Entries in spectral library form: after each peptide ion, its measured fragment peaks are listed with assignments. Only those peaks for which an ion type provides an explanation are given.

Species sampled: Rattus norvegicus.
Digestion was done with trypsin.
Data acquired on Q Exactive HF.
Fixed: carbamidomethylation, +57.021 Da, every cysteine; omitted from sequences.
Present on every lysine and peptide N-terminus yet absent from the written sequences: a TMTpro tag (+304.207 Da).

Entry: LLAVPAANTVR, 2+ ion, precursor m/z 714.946
'175.119','10' (y1)
'240.134','2' (int PAA)
'305.214','8' (whole tag)
'354.177','2' (int PAAN)
'390.304','6' (a1)
'418.298','15' (b1)
'531.383','8' (b2)
'602.420','16' (b3)
'701.488','21' (b4)
'711.379','6' (y7-NH3)
'728.405','20' (y7)
'827.473','6' (y8)
'898.510','14' (y9)
'1011.595','22' (y10)
'1428.887','100' (parent)
Assignment confidence: 99%

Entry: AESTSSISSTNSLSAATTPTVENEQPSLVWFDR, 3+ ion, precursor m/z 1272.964
'175.119','17' (y1)
'437.214','12' (y3)
'505.294','8' (b2)
'623.293','47' (y4)
'693.374','13' (b4)
'722.362','18' (y5)
'780.406','17' (b5)
'849.427','27' (b6-H2O)
'867.437','40' (b6)
'962.511','45' (b7-H2O)
'980.522','70' (b7)
'1019.530','91' (y8)
'1049.543','14' (b8-H2O)
'1067.554','59' (b8)
'1136.575','18' (b9-H2O)
'1147.589','24' (y9)
'1154.586','16' (b9)
'1237.623','25' (b10-H2O)
'1255.634','14' (b10)
'1276.632','13' (y10)
'1369.676','16' (b11)
'1390.675','24' (y11)
'1438.697','36' (b12-H2O)
'1456.708','62' (b12)
'1519.717','32' (y12)
'1551.779','16' (b13-H2O)
'1569.792','14' (b13)
'1618.785','9' (y13)
'1638.808','10' (b14-H2O)
'1656.822','13' (b14)
'1709.850','9' (b15-H2O)
'1798.888','11' (b16)
'1816.886','100' (y15)
'1917.936','16' (y16)
'1982.977','9' (b18-H2O)
'2018.981','11' (y17)
Assignment confidence: 99%

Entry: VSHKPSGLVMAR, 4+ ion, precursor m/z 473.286
'110.071','76' (imm H)
'157.097','7' (int PS-CO)
'175.119','10' (y1)
'185.092','4' (int PS)
'242.114','5' (int PSG)
'305.214','49' (whole tag)
'355.198','6' (int PSGL)
'360.170','4' (y3-NH3)
'376.288','5' (a1)
'377.196','7' (y3)
'404.283','22' (b1)
'454.266','4' (int PSGLV)
'476.265','14' (y4)
'491.315','60' (b2)
'589.349','5' (y5)
'600.379','28' (a3)
'610.363','8' (b3-H2O)
'628.374','19' (b3)
'646.369','29' (y6)
'715.391','3' (y7-H2O)
'733.402','64' (y7)
'812.445','3' (y8-H2O)
'813.432','5' (y8-NH3)
'830.455','100' (y8)
'1032.681','20' (a4)
'1060.676','34' (b4)
'1262.757','10' (y9)
'1301.782','3' (b7)
Assignment confidence: 99%